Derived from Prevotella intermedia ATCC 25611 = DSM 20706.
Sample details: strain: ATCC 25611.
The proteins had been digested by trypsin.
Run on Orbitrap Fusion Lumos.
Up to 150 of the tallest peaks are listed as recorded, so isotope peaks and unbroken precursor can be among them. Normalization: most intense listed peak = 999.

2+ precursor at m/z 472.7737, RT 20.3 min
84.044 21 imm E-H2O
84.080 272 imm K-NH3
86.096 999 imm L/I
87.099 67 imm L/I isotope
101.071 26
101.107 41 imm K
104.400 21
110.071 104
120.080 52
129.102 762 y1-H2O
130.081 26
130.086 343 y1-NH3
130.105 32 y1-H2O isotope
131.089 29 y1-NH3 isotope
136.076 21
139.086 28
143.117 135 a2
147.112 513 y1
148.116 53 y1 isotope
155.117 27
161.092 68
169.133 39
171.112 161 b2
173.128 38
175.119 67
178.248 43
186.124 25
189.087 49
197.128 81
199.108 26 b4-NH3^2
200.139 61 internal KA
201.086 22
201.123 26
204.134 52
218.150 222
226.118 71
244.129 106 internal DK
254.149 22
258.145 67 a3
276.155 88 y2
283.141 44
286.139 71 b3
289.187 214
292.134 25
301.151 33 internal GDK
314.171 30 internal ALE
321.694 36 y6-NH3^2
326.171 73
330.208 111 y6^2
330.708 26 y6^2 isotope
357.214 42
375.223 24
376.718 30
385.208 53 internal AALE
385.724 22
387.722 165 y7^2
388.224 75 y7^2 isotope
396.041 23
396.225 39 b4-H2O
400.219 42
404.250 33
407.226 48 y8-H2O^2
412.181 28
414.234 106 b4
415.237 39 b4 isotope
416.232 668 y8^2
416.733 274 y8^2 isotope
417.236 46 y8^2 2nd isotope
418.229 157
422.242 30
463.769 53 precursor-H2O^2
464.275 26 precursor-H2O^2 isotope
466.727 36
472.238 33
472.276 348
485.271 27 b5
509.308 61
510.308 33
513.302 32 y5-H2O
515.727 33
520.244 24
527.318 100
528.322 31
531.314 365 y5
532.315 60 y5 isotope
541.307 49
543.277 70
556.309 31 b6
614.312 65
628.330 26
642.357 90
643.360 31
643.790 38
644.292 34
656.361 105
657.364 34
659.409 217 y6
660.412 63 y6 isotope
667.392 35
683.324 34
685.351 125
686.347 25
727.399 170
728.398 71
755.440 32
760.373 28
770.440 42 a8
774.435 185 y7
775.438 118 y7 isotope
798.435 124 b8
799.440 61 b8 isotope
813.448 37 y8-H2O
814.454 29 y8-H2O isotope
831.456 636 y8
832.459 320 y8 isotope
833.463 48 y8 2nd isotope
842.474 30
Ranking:
- IGDKAALEK	0.65
- IGDAKALEK	0.10
- other	0.25
Looks chimeric with: TSITHSIGK (2+, m/z 472.26): 189.09 is b2, 204.13 is y2, 404.25 is y4, 541.31 is y5, 642.36 is y6, 755.44 is y7, 842.47 is y8